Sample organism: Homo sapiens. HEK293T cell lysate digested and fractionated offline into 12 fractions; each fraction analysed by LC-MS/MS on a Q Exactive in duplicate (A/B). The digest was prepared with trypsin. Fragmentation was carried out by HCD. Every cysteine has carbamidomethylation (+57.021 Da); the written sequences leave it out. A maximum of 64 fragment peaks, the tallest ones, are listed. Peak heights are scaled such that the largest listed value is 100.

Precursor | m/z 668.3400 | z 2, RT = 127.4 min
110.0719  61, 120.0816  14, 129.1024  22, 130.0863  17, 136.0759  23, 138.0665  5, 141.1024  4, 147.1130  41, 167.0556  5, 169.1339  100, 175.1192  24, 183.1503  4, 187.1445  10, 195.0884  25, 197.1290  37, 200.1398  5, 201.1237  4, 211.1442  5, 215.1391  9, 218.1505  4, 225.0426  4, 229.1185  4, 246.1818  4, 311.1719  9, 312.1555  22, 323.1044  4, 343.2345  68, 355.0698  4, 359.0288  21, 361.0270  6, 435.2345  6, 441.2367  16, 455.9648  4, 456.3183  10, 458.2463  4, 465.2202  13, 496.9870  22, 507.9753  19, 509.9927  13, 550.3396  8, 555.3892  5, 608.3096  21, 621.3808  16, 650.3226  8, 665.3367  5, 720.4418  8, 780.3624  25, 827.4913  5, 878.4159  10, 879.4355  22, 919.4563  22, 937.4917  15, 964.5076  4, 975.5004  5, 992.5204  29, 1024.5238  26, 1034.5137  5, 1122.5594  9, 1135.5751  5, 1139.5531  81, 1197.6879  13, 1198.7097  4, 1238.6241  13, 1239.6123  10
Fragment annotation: 136.08 imm. Y, 169.13 a2, 175.12 y1, 197.13 b2, 312.16 b3, 550.34 y4, 720.44 y6, 937.49 y8, 1024.52 y9, 1139.55 y10, 1238.62 y11
Ranking:
1) PVDSGCVAYVLR | 99%
Modified residues: only the fixed ones; Formula: C58H94N16O18S; Theoretical neutral mass: 1334.6653 Da; Error: +0.1 ppm; Explained intensity: 34%; Cleavages seen: 7 of 11; From protein: Endoplasmic reticulum transmembrane helix translocase (ATP13A1, Q9HD20); Residues: 405-416; Neutral mass: 1334.665 Da; Order taken from the database: G5-C6, V7-A8, Y9-L11